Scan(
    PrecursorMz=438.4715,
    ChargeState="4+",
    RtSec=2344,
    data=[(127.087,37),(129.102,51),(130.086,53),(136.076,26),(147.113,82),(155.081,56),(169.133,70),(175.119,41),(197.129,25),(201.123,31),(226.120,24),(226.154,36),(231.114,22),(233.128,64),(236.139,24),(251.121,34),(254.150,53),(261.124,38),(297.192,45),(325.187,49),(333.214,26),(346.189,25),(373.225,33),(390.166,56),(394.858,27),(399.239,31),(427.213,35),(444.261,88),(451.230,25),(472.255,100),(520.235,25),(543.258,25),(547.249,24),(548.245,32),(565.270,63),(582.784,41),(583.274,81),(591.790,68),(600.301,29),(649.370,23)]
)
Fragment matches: 147.113 -> y1 +K, 333.214 -> y3 +SV, 543.258 -> y9^2, 591.790 -> y10^2 +P, 155.081 -> b2 +GP, 254.150 -> b3 +V, 472.255 -> b5 +FA, 129.102 -> y1-18, 130.086 -> y1-17, 582.784 -> y10-18^2, 236.139 -> b3-18, 127.087 -> a2, 226.154 -> a3, 444.261 -> a5, 169.133 -> internal PV-28, 197.129 -> internal PV, 233.128 -> internal PY-28, 261.124 -> internal PY, 390.166 -> internal PYE, 600.301 -> internal PYEPL, 136.076 -> imm Y
Peptide call: GPVFAPPYEPLPESVK with an aluminium ion in place of three protons (+23.958 Da); the site is not settled
Assignment confidence: very likely
Taxon: Mus musculus

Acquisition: This one is from Mus musculus. Recorded for this sample: strain: B16F10; material: cells; genotype: stable expression of TurboID-MFN2; extract: streptavidin pull-down of biotinylated proteins. The proteins were cleaved with trypsin. Mass spectrometer Q Exactive, fragmentation HCD.